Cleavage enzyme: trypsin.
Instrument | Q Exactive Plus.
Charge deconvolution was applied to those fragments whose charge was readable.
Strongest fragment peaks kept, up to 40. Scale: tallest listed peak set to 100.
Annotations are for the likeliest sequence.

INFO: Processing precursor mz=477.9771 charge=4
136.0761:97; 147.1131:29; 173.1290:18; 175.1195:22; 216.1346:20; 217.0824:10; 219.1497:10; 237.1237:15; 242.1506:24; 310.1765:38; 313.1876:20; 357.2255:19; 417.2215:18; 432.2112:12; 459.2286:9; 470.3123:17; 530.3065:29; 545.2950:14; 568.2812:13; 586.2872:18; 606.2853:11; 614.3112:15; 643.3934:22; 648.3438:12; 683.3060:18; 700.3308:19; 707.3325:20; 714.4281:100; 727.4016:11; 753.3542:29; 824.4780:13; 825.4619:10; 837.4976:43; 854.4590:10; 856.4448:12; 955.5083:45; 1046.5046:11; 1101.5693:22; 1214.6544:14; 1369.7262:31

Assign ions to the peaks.
136.08 → imm. Y
147.11 → y1
216.13 → b2
310.18 → y2
432.21 → b4
459.23 → b8++
545.30 → b5
568.28 → y4-H2O
586.29 → y4
683.31 → y5-NH3
700.33 → y5
1046.50 → b9

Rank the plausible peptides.
* SKSEIKDEEYNEFYK	99%

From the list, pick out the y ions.
y1, y2, y4 and y5.